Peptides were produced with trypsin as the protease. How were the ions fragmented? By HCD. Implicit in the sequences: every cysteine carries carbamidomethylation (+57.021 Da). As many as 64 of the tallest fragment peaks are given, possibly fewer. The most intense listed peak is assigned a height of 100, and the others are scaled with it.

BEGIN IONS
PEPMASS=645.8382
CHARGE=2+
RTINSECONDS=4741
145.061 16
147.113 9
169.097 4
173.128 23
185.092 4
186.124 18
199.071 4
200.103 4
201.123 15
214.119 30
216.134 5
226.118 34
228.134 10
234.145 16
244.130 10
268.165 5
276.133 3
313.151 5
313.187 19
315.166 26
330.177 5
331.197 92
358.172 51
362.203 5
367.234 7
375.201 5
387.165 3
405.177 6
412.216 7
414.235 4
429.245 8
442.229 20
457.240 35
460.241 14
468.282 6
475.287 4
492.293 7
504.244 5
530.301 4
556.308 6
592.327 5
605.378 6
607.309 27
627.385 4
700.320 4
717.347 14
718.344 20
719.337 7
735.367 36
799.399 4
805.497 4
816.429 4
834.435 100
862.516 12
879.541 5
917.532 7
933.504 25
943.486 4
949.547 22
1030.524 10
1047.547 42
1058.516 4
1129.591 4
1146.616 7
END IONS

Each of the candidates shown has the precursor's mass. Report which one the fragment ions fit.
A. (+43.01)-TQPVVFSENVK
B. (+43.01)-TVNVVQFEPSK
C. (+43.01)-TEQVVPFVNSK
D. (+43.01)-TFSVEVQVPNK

B fits best.

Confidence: very high
Peak assignments: [(147.113, "y1"), (234.145, "y2"), (331.197, "y3"), (460.241, "y4"), (607.309, "y5"), (735.367, "y6"), (834.435, "y7"), (933.504, "y8"), (1047.547, "y9"), (1146.616, "y10"), (145.061, "b1"), (244.130, "b2"), (358.172, "b3"), (457.240, "b4"), (556.308, "b5"), (313.187, "y3-18"), (442.229, "y4-18"), (718.344, "y6-17"), (816.429, "y7-18"), (1030.524, "y9-17"), (1129.591, "y10-17"), (226.118, "b2-18"), (216.134, "a2"), (330.177, "a3"), (429.245, "a4"), (185.092, "int. PS"), (186.124, "int. VN-28"), (214.119, "int. VN"), (228.134, "int. VQ"), (276.133, "int. QF"), (375.201, "int. VQF"), (387.165, "int. QFE-18"), (405.177, "int. QFE"), (504.244, "int. VQFE")]